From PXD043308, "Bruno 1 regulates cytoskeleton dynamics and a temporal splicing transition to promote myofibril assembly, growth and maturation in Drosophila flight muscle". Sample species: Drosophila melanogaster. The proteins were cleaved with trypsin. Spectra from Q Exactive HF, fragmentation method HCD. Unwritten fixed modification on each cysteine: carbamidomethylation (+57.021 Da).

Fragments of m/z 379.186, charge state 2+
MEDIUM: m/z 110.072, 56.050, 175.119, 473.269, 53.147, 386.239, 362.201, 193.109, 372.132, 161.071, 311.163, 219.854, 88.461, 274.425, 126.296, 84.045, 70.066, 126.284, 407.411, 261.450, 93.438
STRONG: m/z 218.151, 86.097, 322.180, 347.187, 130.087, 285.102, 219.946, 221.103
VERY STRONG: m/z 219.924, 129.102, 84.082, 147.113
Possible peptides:
1) M(+15.99)HSPAAK - 0.98
Chemical formula: C31H52N10O10S
Theoretical neutral mass: 756.3589 Da
Explained intensity: 57%
Bonds covered: 4 of 6
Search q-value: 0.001
Order not fixed by the main ion series: M1-H2, P4-A5
Fragment annotation:
y1: 147.113
y2: 218.151
y4: 386.239
y5: 473.269
b2: 285.102
b3: 372.132
y1-18: 129.102
y1-17: 130.087
b2-64: 221.103
prec-64^2+: 347.187
immonium P: 70.066
immonium K-17: 84.082
immonium H: 110.072